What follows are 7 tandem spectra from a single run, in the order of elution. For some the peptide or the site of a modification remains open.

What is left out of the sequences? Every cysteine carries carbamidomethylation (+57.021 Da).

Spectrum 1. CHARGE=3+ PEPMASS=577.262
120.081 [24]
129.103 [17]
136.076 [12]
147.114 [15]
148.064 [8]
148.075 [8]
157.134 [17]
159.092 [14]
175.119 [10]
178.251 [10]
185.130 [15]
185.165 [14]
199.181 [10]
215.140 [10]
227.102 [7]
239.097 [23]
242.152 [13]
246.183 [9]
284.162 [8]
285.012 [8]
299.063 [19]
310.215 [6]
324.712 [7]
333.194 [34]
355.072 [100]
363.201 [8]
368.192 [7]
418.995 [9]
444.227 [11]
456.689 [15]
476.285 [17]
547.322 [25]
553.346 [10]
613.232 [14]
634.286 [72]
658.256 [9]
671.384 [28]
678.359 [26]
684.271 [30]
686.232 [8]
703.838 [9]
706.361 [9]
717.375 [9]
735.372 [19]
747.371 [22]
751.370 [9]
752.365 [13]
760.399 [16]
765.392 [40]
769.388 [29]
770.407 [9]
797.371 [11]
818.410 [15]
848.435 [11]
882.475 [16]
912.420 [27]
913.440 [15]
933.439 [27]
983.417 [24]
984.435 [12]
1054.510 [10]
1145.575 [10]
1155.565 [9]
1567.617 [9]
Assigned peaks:
- y1-H2O, 129.103
- y1, 147.114
- W immonium, 159.092
- internal ALG, 242.152
- y2, 333.194
- y3-H2O, 444.227
- b5, 613.232
- y5, 634.286
- b6, 684.271
- y6, 747.371
- y7, 818.410
- y8, 933.439
- b9, 983.417
Best hit: M(ox)SQEVAIDALGDEWK plus a sodium ion in place of a proton (+21.982 Da), site not determined
Confidence in the match: probable
Protein: Small ribosomal subunit protein eS6 (rps-6, Q9NEN6)

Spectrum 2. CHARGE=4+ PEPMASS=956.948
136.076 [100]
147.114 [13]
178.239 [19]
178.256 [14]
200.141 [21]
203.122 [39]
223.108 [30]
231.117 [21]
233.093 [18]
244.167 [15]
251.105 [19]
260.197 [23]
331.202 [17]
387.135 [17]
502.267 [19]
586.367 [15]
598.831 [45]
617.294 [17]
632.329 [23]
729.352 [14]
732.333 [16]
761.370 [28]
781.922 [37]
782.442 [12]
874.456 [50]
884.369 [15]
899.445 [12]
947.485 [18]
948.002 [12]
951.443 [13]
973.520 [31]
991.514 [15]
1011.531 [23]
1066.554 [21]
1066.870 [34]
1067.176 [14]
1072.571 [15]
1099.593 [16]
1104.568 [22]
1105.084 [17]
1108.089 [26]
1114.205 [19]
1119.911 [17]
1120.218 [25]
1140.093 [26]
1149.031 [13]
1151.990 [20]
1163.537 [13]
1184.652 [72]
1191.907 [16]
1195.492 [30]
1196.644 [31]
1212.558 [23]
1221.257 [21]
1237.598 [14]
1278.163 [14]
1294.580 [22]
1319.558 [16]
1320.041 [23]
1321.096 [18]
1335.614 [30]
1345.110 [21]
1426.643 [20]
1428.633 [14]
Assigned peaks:
- Y immonium, 136.076
- y1, 147.114
- a2, 223.108
- b2-H2O, 233.093
- b2, 251.105
- y2, 260.197
- internal ECP, 387.135
- y5, 632.329
- y6, 761.370
- y7, 874.456
- y8, 973.520
- y16 2+, 991.514
- b22-NH3 2+, 1335.614
Best hit: YSSECPECEKDTELIRPQTVYTYVLENEELK isolated at M+2
Confidence in the match: likely
Other contenders: YSSECPECEKDTELIRPQ(deam)TVYTYVLENEELK isolated at M+1, unlikely
The 1 Da shift has two readings: isotope or deamidation.
Protein: Vitellogenin-2 (vit-2, P05690)

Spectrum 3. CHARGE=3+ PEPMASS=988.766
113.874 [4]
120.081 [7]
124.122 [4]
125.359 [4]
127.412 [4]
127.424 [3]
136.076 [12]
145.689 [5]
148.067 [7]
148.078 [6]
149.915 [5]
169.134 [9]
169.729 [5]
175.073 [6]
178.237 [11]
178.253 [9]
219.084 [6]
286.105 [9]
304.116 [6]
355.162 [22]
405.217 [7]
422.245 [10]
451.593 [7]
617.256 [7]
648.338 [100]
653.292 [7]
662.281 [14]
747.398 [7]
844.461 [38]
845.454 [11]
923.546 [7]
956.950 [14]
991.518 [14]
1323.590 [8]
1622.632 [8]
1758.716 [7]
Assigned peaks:
- F immonium, 120.081
- Y immonium, 136.076
- b2, 175.073
- b3-H2O, 286.105
- b3, 304.116
- internal PEQ, 355.162
- y3-NH3, 405.217
- y3, 422.245
- y5, 648.338
- b6, 662.281
- y6, 747.398
- y7, 844.461
- y8, 991.518
Best hit: SSEMNISVQTNDDGDYSEFPVPEQFK isolated at M+1
Confidence in the match: likely
Other contenders: SSEMNISVQTN(deam)DDGDYSEFPVPEQFK, unlikely
The 1 Da shift has two readings: isotope or deamidation.
Protein: C-CAP/cofactor C-like domain-containing protein (cas-1, Q95YA9)

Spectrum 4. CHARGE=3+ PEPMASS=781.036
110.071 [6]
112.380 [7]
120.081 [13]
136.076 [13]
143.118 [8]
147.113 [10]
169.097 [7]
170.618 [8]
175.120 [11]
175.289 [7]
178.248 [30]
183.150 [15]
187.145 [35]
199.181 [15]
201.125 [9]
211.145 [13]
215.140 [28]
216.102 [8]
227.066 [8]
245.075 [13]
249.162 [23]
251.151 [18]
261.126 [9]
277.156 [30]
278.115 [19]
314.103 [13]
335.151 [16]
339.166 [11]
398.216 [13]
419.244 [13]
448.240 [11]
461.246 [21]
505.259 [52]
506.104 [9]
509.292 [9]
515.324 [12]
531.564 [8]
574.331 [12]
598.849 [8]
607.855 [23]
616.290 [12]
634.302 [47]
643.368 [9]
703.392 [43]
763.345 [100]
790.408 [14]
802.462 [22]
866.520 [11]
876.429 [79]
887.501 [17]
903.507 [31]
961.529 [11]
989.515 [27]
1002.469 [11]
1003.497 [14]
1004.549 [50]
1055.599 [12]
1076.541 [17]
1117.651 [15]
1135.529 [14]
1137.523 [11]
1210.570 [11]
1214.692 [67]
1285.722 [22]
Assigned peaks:
- y1, 175.120
- a2, 187.145
- internal SL, 201.125
- b2, 215.140
- internal M(ox)I, 261.126
- y2, 335.151
- y3, 448.240
- b4, 461.246
- y4, 505.259
- b5, 574.331
- y5-H2O, 616.290
- y5, 634.302
- y6, 763.345
- b7, 790.408
- y7, 876.429
- y8, 989.515
- y9, 1076.541
- b10, 1135.529
Best hit: TIVM(ox)IDTTEDESLIEEGLCR isolated at M+1
Confidence in the match: confident
PTMs: oxidation on M4
Bonds covered: 14 of 19
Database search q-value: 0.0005
Protein: Isoleucine--tRNA ligase, cytoplasmic (iars-1, Q21926)
Order not fixed by the main ion series: T1-I2, V3-M4, D6-T7, T8-D10

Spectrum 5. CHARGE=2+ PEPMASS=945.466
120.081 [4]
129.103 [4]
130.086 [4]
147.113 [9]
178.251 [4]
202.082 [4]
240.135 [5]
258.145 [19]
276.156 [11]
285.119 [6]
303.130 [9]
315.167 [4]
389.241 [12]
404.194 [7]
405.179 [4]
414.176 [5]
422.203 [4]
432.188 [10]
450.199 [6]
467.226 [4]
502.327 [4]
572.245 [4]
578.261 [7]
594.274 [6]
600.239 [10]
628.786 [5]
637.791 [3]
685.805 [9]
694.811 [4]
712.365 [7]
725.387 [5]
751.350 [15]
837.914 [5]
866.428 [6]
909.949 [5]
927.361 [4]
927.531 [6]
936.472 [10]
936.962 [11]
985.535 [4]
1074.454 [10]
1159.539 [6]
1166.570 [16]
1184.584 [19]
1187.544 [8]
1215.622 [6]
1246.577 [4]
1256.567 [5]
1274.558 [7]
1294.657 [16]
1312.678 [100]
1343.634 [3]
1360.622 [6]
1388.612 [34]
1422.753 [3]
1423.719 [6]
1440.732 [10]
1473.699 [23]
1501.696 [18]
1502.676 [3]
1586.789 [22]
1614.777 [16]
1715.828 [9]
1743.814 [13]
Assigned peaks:
- F immonium, 120.081
- y1-H2O, 129.103
- y1-NH3, 130.086
- y1, 147.113
- internal SN, 202.082
- y2-H2O, 258.145
- y2, 276.156
- b4-H2O, 285.119
- b4, 303.130
- internal LSN, 315.167
- y3, 389.241
- a5, 422.203
- b5-H2O, 432.188
- b5, 450.199
- y4, 502.327
- b6, 578.261
- y12-NH3 2+, 712.365
- y14 2+, 837.914
- y15 2+, 866.428
- y16 2+, 909.949
- prec-H2O 2+, 936.472
- prec-NH3 2+, 936.962
- b10, 1074.454
- a11, 1159.539
- b11, 1187.544
- y10, 1215.622
- a12, 1246.577
- b12-H2O, 1256.567
- b12, 1274.558
- y11-H2O, 1294.657
- y11, 1312.678
- a13, 1360.622
- b13, 1388.612
- y12-NH3, 1423.719
- y12, 1440.732
- a14, 1473.699
- b14, 1501.696
- a15, 1586.789
- b15, 1614.777
- a16, 1715.828
- b16, 1743.814
Best hit: ASGSFQPTEFLSNLLEK with a sodium ion in place of a proton (+21.982 Da); the site is not settled
Confidence in the match: probable
Protein: Vitellogenin-6 (vit-6, P18948)

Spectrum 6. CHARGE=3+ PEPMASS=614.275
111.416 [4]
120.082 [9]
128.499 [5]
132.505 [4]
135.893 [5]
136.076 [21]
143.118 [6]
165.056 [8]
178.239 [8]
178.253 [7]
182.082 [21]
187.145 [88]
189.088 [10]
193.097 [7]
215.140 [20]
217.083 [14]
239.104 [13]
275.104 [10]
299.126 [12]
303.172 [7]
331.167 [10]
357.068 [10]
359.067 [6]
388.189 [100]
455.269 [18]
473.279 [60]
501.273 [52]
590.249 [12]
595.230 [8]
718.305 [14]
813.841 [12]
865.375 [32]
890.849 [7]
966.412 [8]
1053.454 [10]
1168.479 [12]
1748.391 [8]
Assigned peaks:
- F immonium, 120.082
- Y immonium, 136.076
- y1, 182.082
- a2, 187.145
- b2, 215.140
- y2, 239.104
- y5, 590.249
- y6, 718.305
- y7, 865.375
- y9, 1053.454
- y10, 1168.479
Best hit: TISEELDSTFQELSGY, carrying a sodium ion in place of a proton (+21.982 Da) at an undetermined site
Confidence in the match: probable
Protein: Tropomyosin isoforms a/b/d/f (lev-11, Q22866)

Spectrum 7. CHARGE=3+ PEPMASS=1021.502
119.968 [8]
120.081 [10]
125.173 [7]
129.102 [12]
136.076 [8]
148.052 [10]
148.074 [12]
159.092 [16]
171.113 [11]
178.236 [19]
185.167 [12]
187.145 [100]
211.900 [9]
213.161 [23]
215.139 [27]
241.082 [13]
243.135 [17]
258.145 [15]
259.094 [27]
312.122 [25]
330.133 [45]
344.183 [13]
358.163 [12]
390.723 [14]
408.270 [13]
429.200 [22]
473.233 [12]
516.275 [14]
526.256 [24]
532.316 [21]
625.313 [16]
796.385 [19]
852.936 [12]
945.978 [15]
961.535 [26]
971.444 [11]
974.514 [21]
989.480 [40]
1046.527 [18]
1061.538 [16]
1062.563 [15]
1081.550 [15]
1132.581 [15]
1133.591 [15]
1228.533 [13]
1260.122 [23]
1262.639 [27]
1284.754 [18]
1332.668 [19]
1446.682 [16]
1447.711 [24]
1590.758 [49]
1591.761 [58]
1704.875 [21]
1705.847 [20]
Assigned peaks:
- y1-H2O, 129.102
- W immonium, 159.092
- a2, 187.145
- b2, 215.139
- y2-NH3, 258.145
- internal EEA-H2O, 312.122
- internal EEA, 330.133
- b3, 344.183
- internal VEE, 358.163
- internal EEAV, 429.200
- b4, 473.233
- b5-H2O, 526.256
- y4, 532.316
- b6-H2O, 625.313
- y8, 974.514
- y9, 1061.538
- y10, 1132.581
- y10 13C, 1133.591
- y12, 1332.668
- y13, 1446.682
- y15, 1590.758
- y15 13C, 1591.761
Best hit: TIEEAVEEAISWLGSNAEASAEELKEQK isolated at M+1
Confidence in the match: possible
Other contenders: TIEEAVEEAISWLGSN(deam)AEASAEELKEQK, unlikely
The 1 Da shift has two readings: isotope or deamidation.
Protein: Heat shock 70 kDa protein C (hsp-3, P27420)

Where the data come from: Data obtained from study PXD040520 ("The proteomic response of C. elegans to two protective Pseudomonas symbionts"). The sample is from Caenorhabditis elegans. Digested with trypsin. Peptides were fragmented with HCD and the spectra were recorded on Orbitrap Fusion Lumos.